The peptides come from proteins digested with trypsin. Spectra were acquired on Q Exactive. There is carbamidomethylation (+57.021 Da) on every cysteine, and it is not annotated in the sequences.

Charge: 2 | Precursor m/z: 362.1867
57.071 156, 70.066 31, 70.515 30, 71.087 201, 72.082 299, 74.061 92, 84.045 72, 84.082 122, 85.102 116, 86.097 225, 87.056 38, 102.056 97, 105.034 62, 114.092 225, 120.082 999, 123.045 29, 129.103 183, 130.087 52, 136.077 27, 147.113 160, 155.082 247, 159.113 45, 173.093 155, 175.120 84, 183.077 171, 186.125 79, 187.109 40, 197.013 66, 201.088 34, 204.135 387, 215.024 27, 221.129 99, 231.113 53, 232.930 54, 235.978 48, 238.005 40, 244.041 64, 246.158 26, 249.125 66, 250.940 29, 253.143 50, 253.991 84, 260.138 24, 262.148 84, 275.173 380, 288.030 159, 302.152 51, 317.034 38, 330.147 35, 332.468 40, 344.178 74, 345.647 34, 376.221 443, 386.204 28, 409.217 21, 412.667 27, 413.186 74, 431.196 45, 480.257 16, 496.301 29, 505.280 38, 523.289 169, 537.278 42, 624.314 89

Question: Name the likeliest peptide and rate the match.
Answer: EAFTAGK
Confidence in the match: 99%

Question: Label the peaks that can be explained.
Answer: 74.06 immonium T, 84.05 immonium E-H2O, 84.08 immonium K-NH3, 102.06 a1, 120.08 immonium F, 129.10 y1-H2O, 130.09 y1-NH3, 147.11 y1, 173.09 a2, 183.08 b2-H2O, 186.13 y2-H2O, 187.11 y2-NH3, 201.09 b2, 204.14 y2, 221.13 FT-CO internal, 231.11 FT-H2O internal, 249.13 FT internal, 253.14 y5-H2O^2, 262.15 y5^2, 275.17 y3, 330.15 b3-H2O, 376.22 y4, 431.20 b4-H2O, 505.28 y5-H2O, 523.29 y5

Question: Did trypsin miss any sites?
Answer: It has none.

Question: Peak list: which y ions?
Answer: y1, y2, y3, y4 and y5.

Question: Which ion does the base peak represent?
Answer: The annotation at m/z 120.082 is immonium F, which stands for the immonium ion of phenylalanine.

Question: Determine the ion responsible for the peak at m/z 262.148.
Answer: m/z: 262.148 | Ion: y5^2 | Description: the last 5 residues (FTAGK), charge 2+